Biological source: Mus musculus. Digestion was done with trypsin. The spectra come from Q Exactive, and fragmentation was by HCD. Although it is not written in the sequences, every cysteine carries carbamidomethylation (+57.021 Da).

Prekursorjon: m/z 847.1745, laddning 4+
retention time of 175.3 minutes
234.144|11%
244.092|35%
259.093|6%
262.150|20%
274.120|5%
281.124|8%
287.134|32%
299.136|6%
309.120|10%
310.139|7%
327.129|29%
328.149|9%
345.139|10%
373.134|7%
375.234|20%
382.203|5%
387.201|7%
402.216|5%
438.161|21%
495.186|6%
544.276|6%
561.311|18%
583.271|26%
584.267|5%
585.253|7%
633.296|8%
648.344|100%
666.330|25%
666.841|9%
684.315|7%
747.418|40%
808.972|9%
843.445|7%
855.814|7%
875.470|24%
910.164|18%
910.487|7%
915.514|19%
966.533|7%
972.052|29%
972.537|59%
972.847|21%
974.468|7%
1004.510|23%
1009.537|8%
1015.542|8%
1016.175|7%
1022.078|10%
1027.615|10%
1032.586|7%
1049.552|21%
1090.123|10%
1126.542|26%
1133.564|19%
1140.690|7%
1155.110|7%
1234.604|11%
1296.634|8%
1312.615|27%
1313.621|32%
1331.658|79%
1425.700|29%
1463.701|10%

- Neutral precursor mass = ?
  The expression (m/z − 1.00728) × 4 evaluates to 3384.669 Da.

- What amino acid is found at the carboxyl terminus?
  Arginine (R)

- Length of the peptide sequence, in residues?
  Peptide length = 30 residues.

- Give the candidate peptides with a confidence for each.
  GGEEPLPEGLFWLLVTGQMPTEEQVSWLSR, probability 99%

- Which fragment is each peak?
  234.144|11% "none"
244.092|35% "b3+"
259.093|6% "internal EE"
262.150|20% "y2+"
274.120|5% "internal SW"
281.124|8% "none"
287.134|32% "internal TGQ"
299.136|6% "none"
309.120|10% "none"
310.139|7% "internal PTE-H2O"
327.129|29% "none"
328.149|9% "internal PTE"
345.139|10% "a4+"
373.134|7% "b4+"
375.234|20% "y3+"
382.203|5% "none"
387.201|7% "internal SWL"
402.216|5% "none"
438.161|21% "none"
495.186|6% "none"
544.276|6% "internal PEGLF"
561.311|18% "y4+"
583.271|26% "b6+"
584.267|5% "none"
585.253|7% "internal PTEEQ"
633.296|8% "none"
648.344|100% "y5+"
666.330|25% "y11++"
666.841|9% "none"
684.315|7% "internal PTEEQV"
747.418|40% "y6+"
808.972|9% "none"
843.445|7% "none"
855.814|7% "none"
875.470|24% "y7+"
910.164|18% "none"
910.487|7% "none"
915.514|19% "none"
966.533|7% "none"
972.052|29% "none"
972.537|59% "none"
972.847|21% "none"
974.468|7% "none"
1004.510|23% "y8+"
1009.537|8% "none"
1015.542|8% "none"
1016.175|7% "none"
1022.078|10% "none"
1027.615|10% "none"
1032.586|7% "none"
1049.552|21% "none"
1090.123|10% "none"
1126.542|26% "b11+"
1133.564|19% "y9+"
1140.690|7% "none"
1155.110|7% "none"
1234.604|11% "y10+"
1296.634|8% "none"
1312.615|27% "b12+"
1313.621|32% "b12+ isotope"
1331.658|79% "y11+"
1425.700|29% "b13+"
1463.701|10% "none"

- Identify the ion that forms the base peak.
  What appears at m/z 648.344 is y5+, namely the last 5 residues (SWLSR), charge 1+.

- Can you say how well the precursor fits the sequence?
  The m/z calculates to 847.1748, so the error is -0.3 ppm.